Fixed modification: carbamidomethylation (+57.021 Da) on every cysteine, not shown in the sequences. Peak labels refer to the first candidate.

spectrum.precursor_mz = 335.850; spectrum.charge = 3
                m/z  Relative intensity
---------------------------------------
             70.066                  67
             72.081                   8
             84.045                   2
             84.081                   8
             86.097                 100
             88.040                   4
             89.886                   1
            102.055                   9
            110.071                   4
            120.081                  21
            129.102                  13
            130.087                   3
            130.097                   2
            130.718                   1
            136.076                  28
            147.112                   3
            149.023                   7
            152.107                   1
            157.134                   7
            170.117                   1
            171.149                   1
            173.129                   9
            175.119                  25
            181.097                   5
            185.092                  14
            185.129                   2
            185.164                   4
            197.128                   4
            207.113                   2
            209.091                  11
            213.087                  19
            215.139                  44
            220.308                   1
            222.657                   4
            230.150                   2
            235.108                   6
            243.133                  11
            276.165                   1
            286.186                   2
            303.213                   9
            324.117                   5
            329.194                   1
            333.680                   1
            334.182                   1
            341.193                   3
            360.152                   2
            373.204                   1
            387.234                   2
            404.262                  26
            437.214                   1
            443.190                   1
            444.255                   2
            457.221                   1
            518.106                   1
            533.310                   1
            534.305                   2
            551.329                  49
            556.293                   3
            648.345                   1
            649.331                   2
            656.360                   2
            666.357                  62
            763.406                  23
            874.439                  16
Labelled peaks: y1 = 175.119, y2 = 303.213, y3 = 404.262, y4 = 551.329, y4(2+) = 276.165, y5 = 666.357, y5(2+) = 333.680, y6 = 763.406, b2 = 243.133, y2-NH3 = 286.186, y3-NH3 = 387.234, y4-H2O = 533.310, y4-NH3 = 534.305, y5-H2O = 648.345, y5-NH3 = 649.331, y6-H2O(2+) = 373.204, y7-H2O = 874.439, a2 = 215.139, int(PD-CO) = 185.092, int(PD) = 213.087, int(TK) = 230.150, int(PDF) = 360.152, immonium P = 70.066, immonium E-H2O = 84.045, immonium K-NH3 = 84.081, immonium L/I = 86.097, immonium D = 88.040, immonium E = 102.055, immonium F = 120.081
Interpretation: LEPDFTKR (prob. 0.99)
PTMs: none
Chemical formula: C45H72N12O14
Share of listed intensity explained: 78%
Backbone bonds with an ion: 6 of 7
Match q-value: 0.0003

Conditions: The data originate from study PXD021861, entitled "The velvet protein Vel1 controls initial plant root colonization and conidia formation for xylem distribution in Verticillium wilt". Sample organism: Verticillium dahliae JR2. Experimental condition: strain: JR2; material: mycelium; medium: potato dextrose medium; time: 72 h growth; extract: GFP-Trap affinity pull-down. Proteins were cut into peptides with trypsin. Instrument | Q Exactive HF. The software merged each recognised isotope cluster into one peak at charge 1.